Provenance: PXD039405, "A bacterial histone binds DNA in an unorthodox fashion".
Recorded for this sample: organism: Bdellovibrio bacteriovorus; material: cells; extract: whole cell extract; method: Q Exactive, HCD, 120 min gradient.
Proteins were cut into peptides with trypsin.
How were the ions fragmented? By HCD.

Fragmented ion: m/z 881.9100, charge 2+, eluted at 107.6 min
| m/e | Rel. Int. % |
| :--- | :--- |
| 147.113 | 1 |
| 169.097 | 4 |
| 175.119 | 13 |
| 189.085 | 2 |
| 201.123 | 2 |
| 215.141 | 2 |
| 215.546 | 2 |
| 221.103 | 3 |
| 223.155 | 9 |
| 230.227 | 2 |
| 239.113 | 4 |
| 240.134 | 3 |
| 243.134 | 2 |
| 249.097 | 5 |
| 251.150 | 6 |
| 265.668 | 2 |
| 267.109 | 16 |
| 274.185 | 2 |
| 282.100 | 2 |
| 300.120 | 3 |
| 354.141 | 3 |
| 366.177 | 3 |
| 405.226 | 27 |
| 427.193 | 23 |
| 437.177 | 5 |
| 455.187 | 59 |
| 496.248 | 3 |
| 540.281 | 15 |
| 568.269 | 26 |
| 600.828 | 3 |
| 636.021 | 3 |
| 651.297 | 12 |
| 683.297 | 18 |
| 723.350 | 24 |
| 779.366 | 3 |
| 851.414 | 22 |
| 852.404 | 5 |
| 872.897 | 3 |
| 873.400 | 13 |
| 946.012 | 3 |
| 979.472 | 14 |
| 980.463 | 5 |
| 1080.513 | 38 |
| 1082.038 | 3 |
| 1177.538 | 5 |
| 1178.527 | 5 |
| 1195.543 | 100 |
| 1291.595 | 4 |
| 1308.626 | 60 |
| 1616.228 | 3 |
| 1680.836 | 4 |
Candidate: TSEHIDTQSIMDMVR, very strong
PTMs: none
Formula: C71H119N21O27S2
Intensity explained: 91%
Cleavages seen: 11 of 14
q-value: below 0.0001
Fragment ions: 175.119 y1, 274.185 y2, 405.226 y3, 651.297 y5, 851.414 y7, 979.472 y8, 1080.513 y9, 1195.543 y10, 1308.626 y11, 723.350 y12^2, 189.085 b2, 455.187 b4, 568.269 b5, 683.297 b6, 1177.538 y10-H2O, 1178.527 y10-NH3, 1291.595 y11-NH3, 779.366 y13-NH3^2, 300.120 b3-H2O, 437.177 b4-H2O, 427.193 a4, 540.281 a5, 872.897 prec-H2O^2, 873.400 prec-NH3^2, 201.123 internal-SI, 223.155 internal-HI-CO, 239.113 internal-EH-CO, 249.097 internal-EH-H2O, 251.150 internal-HI, 267.109 internal-EH, 354.141 internal-SEH, 366.177 internal-HID